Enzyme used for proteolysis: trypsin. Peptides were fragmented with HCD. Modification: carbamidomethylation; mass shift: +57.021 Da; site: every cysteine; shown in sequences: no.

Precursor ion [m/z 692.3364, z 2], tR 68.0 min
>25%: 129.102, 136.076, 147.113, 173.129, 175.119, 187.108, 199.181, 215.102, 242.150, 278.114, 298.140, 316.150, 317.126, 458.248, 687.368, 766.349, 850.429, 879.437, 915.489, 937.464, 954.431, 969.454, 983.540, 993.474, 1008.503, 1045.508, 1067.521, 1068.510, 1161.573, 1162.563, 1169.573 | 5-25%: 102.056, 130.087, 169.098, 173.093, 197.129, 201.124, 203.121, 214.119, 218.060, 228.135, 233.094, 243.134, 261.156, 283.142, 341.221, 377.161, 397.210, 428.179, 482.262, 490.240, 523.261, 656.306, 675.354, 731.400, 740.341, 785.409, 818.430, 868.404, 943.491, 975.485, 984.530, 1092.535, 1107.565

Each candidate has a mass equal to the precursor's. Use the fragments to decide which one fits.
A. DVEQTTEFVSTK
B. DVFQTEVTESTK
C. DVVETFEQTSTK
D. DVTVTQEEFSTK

Choice D, DVTVTQEEFSTK. Matched ions (b and y): 3 for A, 3 for B, 3 for C and 9 for D.

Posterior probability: 0.99
Annotated peaks: 102.056 imm E; 129.102 y1-H2O; 130.087 y1-NH3; 147.113 y1; 187.108 a2; 215.102 b2; 298.140 b3-H2O; 316.150 b3; 397.210 b4-H2O; 482.262 y4; 740.341 y6; 868.404 y7; 969.454 y8; 1068.510 y9; 1169.573 y10